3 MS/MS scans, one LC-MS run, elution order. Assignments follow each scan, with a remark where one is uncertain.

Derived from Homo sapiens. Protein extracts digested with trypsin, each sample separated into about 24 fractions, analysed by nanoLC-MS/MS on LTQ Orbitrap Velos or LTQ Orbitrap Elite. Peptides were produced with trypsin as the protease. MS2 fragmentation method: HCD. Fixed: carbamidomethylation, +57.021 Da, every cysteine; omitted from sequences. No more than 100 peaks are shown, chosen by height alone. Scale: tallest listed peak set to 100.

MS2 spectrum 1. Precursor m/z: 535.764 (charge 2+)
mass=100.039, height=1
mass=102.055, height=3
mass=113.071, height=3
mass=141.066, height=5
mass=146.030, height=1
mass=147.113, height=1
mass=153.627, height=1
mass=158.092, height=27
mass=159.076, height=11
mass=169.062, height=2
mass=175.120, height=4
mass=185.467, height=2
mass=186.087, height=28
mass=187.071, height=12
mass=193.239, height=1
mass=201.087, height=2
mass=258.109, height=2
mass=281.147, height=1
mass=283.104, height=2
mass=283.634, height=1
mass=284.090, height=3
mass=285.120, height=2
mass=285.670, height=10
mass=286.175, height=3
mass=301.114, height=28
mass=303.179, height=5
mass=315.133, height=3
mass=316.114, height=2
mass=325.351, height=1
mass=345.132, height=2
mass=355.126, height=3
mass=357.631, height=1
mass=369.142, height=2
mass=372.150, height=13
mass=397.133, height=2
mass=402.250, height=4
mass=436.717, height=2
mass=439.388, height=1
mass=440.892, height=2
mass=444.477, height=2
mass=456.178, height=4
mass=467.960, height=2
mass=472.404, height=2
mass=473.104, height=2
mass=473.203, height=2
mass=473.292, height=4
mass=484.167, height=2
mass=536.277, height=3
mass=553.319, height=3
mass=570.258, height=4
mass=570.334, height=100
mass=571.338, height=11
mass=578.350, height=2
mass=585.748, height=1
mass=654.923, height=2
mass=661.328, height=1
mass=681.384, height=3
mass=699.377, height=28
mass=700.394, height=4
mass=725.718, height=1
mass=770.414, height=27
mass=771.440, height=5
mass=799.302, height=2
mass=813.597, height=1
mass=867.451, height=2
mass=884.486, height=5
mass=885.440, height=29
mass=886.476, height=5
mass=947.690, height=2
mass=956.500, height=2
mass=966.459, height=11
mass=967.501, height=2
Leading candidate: NAN[+0.9840]AEPAVQR
Match confidence: 0.99
Peak annotations:
y5 570.334
y8 885.440
b2 186.087
y6 699.377
b3 301.114
a2 158.092
y7 770.414
b4 372.150
int. AN[+0.9840] 187.071
int. AN[+0.9840]-CO 159.076
y5 isotope 571.338
y5²⁺ 285.670
y2 303.179
y1 175.120
b3-NH3 284.090
immonium E 102.055
b4-NH3 355.126
b2-NH3 169.062
int. AN[+0.9840]A 258.109
int. N[+0.9840]AE 316.114
b5-NH3 484.167
b3-H2O 283.104
int. AE 201.087

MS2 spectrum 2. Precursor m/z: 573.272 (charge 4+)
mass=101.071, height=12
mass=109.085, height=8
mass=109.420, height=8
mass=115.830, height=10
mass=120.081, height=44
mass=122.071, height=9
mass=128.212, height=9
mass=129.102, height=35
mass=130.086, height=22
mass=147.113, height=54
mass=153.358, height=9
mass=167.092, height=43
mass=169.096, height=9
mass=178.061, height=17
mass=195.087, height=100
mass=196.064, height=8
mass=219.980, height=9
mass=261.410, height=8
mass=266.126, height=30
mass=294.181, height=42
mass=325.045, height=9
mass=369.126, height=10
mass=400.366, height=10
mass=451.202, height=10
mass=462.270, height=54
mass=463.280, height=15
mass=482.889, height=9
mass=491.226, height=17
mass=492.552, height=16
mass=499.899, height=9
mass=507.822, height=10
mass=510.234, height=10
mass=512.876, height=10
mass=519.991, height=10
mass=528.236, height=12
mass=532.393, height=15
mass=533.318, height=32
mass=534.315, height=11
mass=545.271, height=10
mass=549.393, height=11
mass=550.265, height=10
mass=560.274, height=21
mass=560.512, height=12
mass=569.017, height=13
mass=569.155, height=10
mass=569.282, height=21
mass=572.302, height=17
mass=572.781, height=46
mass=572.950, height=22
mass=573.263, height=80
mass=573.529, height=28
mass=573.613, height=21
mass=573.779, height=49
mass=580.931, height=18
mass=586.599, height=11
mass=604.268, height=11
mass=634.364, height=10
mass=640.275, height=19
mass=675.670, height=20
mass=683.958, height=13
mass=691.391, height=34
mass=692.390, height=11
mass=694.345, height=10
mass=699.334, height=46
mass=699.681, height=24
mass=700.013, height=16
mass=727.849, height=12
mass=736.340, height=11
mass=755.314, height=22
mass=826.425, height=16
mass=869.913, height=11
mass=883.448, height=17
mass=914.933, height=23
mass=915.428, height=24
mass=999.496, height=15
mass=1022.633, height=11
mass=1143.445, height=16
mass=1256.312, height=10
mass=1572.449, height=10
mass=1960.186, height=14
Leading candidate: GHAGTTDN[+0.9840]EKRSESQGTAPAFK
Match confidence: 0.80
Other possibilities: GHAGTTDNEKRSESQ[+0.9840]GTAPAFK 0.05
Peak annotations (top candidate):
b2 195.087
y1 147.113
y4 462.270
y20³⁺ 699.334
immonium F 120.081
a2 167.092
y2 294.181
y1-H2O 129.102
y7 691.391
y5 533.318
b3 266.126
y1-NH3 130.086
b8 755.314
y19³⁺ 675.670
b7 640.275
b14³⁺ 491.226
parent-NH3⁴⁺ 569.017
immonium Q 101.071
y7 isotope 692.390
b17³⁺ 586.599
b14²⁺ 736.340
y6 634.364

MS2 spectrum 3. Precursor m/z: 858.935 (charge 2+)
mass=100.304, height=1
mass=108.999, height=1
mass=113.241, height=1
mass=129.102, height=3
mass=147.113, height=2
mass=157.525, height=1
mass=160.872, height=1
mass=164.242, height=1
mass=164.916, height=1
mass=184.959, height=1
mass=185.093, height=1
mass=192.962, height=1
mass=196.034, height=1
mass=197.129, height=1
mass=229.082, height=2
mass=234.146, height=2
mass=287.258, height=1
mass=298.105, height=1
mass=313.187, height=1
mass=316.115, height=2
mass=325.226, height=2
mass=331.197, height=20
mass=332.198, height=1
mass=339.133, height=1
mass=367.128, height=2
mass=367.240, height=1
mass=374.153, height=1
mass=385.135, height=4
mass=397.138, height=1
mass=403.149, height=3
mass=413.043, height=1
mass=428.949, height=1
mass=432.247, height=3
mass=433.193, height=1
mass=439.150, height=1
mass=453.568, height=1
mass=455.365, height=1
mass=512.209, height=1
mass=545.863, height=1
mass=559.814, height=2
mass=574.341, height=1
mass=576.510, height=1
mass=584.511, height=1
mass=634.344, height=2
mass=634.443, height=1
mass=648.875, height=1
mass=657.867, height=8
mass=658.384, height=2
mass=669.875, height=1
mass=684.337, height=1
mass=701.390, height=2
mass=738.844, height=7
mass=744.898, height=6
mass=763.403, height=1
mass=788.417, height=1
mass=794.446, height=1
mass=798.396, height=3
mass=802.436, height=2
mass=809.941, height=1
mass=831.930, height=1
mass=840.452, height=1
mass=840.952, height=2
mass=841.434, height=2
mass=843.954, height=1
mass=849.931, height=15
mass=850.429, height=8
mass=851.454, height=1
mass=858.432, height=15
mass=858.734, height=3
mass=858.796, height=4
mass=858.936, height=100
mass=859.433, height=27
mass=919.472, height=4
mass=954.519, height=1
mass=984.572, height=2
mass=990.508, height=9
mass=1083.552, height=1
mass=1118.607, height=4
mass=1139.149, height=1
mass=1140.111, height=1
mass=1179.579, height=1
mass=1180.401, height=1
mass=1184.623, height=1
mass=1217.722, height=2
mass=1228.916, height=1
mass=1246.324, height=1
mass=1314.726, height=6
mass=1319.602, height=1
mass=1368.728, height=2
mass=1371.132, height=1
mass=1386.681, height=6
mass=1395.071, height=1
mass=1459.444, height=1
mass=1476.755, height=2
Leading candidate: [+42.0106]-ADSSPVKAGVETTTPSK
Match confidence: 0.99
Peak annotations:
parent²⁺ 858.936
parent²⁺ isotope 859.433
y3 331.197
parent-H2O²⁺ 849.931
y10 990.508
parent-H2O²⁺ isotope 850.429
y13²⁺ 657.867
y13 1314.726
b14 1386.681
y15²⁺ 744.898
y11 1118.607
y9 919.472
b4-H2O 385.135
y4 432.247
y1-H2O 129.102
b8 798.396
b4 403.149
y1 147.113
y6 634.344
y2 234.146
y11²⁺ 559.814
y14²⁺ 701.390
b2 229.082
b3 316.115
int. PVK 325.226
y3 isotope 332.198
y3-H2O 313.187
int. PV 197.129
b3-H2O 298.105
int. SP 185.093
int. ETTT 433.193